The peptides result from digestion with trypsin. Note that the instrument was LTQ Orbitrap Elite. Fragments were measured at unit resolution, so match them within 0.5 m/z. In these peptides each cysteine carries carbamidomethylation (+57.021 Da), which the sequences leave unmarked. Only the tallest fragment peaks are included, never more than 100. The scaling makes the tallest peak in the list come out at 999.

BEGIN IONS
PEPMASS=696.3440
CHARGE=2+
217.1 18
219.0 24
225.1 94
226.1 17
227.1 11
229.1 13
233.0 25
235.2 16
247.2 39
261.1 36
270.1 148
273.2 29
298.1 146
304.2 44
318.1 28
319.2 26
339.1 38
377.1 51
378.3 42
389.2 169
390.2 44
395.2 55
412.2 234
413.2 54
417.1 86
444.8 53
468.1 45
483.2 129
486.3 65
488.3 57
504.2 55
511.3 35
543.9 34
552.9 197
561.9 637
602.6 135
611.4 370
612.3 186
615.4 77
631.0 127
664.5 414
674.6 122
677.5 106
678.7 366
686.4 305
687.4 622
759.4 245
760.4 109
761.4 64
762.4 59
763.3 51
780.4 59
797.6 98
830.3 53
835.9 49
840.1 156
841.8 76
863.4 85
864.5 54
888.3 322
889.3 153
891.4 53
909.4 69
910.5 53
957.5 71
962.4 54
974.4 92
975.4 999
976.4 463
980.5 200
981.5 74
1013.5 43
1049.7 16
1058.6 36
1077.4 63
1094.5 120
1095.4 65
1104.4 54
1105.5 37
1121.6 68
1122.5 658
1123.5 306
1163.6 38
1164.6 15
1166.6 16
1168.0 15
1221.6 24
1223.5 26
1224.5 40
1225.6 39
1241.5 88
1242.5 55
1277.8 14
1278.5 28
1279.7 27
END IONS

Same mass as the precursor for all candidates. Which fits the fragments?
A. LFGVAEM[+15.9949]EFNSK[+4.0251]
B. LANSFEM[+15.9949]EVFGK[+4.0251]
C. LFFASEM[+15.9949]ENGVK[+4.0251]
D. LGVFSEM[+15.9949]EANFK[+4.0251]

LGVFSEM[+15.9949]EANFK[+4.0251], labeled D. The number of matched b and y ions is 7 for A, 2 for B, 3 for C and 22 for D.

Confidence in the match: 99%
What each peak is: 298.1 y2; 412.2 y3; 483.2 y4; 612.3 y5; 759.4 y6; 888.3 y7; 975.4 y8; 488.3 y8++; 1122.5 y9; 561.9 y9++; 1221.6 y10; 611.4 y10++; 1278.5 y11; 270.1 b3; 417.1 b4; 504.2 b5; 780.4 b7; 909.4 b8; 980.5 b9; 1094.5 b10; 1241.5 b11; 395.2 y3-NH3; 1104.4 y9-H2O; 552.9 y9-H2O++; 631.0 y11-H2O++; 486.3 b5-H2O; 615.4 b6-H2O; 962.4 b9-H2O; 1077.4 b10-NH3; 1223.5 b11-H2O; 1224.5 b11-NH3; 389.2 a4; 687.4 prec-H2O++; 413.2 y3 isotope; 760.4 y6 isotope; 889.3 y7 isotope; 976.4 y8 isotope; 981.5 b9 isotope; 1095.4 b10 isotope; 1123.5 y9 isotope; 1242.5 b11 isotope